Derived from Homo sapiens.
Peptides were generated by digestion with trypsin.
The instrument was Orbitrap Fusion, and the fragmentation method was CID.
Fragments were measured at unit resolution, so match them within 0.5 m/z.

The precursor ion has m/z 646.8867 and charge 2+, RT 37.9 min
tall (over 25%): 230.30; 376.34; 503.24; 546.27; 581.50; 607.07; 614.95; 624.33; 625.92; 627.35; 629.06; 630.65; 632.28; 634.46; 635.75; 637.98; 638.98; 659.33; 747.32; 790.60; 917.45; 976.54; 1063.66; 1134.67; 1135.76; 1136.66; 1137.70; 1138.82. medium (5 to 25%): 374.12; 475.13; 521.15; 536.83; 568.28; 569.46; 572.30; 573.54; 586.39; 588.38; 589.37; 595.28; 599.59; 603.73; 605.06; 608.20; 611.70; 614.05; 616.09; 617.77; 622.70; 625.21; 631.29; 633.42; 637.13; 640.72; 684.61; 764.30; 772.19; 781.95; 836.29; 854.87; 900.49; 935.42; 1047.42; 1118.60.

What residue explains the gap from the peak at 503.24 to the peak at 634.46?
The step is 131.22; methionine (M) has residue mass 131.04 and matches it.

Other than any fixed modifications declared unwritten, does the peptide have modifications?
Yes, the peptide has a TMT 6/10/11-plex tag on the N-terminus, acetylation on K6 and a TMT 6/10/11-plex tag on K7.

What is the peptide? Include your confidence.
(tmt)-SGEMIK(ac)K(tmt), 99%

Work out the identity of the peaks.
374.12 = b2; 376.34 = y1; 475.13 = a3; 503.24 = b3; 546.27 = y2; 634.46 = b4; 637.98 = p-H2O^2+; 659.33 = y3; 747.32 = b5; 790.60 = y4; 900.49 = b6-NH3; 917.45 = b6; 976.54 = y6